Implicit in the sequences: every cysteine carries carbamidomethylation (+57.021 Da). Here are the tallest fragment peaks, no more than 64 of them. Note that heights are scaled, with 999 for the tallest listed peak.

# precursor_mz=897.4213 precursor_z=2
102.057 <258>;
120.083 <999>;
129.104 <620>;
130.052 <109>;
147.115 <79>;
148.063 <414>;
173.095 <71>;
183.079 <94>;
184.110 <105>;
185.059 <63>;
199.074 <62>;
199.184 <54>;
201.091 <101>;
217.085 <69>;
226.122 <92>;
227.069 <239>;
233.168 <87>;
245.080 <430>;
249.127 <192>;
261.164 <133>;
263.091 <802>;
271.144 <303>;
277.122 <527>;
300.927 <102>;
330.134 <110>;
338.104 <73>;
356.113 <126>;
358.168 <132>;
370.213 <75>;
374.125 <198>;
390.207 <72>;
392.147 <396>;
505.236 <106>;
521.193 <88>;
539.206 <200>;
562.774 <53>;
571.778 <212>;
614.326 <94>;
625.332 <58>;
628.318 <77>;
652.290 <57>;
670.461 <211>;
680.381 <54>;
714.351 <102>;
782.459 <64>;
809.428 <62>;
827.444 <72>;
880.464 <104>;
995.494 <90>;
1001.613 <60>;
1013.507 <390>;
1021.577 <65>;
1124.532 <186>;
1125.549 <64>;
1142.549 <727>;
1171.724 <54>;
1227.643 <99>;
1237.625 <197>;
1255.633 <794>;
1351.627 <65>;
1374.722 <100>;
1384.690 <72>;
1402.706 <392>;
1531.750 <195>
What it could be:
1) EAEIDRLADELFEDE, probability 99%
Monoisotopic mass: 1792.8003 Da | Share of listed intensity explained: 73% | Bonds covered: 11 of 14 | Protein: DUF3006 domain-containing protein (BTBSAS_80016, A0A1D2LXT4) | Order taken from the database: E1-A2, D5-R6, A8-D9
Fragment assignments:
102.057	a1
120.083	imm. F
130.052	y1-H2O
148.063	y1
173.095	a2
183.079	b2-H2O
201.091	b2
233.168	int. LF-CO
245.080	y2-H2O
249.127	int. FE-CO
261.164	int. LF
263.091	y2
277.122	int. FE
330.134	b3
358.168	int. EID
374.125	y3-H2O
390.207	int. ELF
505.236	int. DELF
521.193	y4-H2O
539.206	y4
562.774	b10-H2O++
571.778	b10++
628.318	b11++
652.290	y5
714.351	b6
809.428	b7-H2O
827.444	b7
880.464	b8-H2O
995.494	b9-H2O
1013.507	b9
1124.532	b10-H2O
1142.549	b10
1227.643	a11
1237.625	b11-H2O
1255.633	b11
1351.627	y11
1384.690	b12-H2O
1402.706	b12
1531.750	b13

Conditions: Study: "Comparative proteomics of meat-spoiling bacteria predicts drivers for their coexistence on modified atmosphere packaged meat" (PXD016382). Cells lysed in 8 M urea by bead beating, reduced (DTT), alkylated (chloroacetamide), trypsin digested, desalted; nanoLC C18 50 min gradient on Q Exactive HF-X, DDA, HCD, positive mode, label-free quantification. The sample: material: bacterial cells; medium: meat simulation medium; time: exponential growth phase. The proteins had been digested by trypsin. The instrument in this experiment was Q Exactive HF-X; ions were fragmented by HCD.